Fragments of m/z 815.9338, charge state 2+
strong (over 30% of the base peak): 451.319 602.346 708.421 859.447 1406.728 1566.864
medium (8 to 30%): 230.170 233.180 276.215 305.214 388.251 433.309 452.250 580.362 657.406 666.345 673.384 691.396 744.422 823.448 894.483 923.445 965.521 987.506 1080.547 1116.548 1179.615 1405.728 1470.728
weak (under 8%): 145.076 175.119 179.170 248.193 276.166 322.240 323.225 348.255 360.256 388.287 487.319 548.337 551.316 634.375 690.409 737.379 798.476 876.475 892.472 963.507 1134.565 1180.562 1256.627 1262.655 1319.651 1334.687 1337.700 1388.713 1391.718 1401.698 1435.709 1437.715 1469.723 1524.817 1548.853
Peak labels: y1 at 451.319, y2 at 580.362, y3 at 708.421, y4 at 823.448, y5 at 894.483, y6 at 965.521, y7 at 1080.547, y8 at 1179.615, b1 at 452.250, b2 at 551.316, b3 at 666.345, b4 at 737.379, b6 at 923.445, y1-H2O at 433.309, y3-H2O at 690.409, y3-NH3 at 691.396, y5-H2O at 876.475, b2-CH4SO at 487.319, b3-CH4SO at 602.346, b4-CH4SO at 673.384, b5-CH4SO at 744.422, b6-CH4SO at 859.447, b7-CH4SO at 987.506, b8-CH4SO at 1116.548, cleaved tag at 305.214
Likeliest peptide: [TMTpro]-M[Oxidation]VDAADQEK[TMTpro] (very high)
Mods: a TMTpro tag on the N-terminus, oxidation on M1 and a TMTpro tag on K9
Calculated monoisotopic mass: 1629.8529 Da
Share of listed intensity explained: 52%
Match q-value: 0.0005
Protein: ADP-ribosylation factor-like protein 8A (Arl8a, Q8VEH3)
Protein's organism: Mus musculus

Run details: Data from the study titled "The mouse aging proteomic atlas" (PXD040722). The sample material stems from Mus musculus. Recorded for this sample: strain: C57BL/6J; genotype: wild type; mixed in run: ages 6, 15, 24 and 30 months. Digested with trypsin. Run on Orbitrap Fusion Lumos.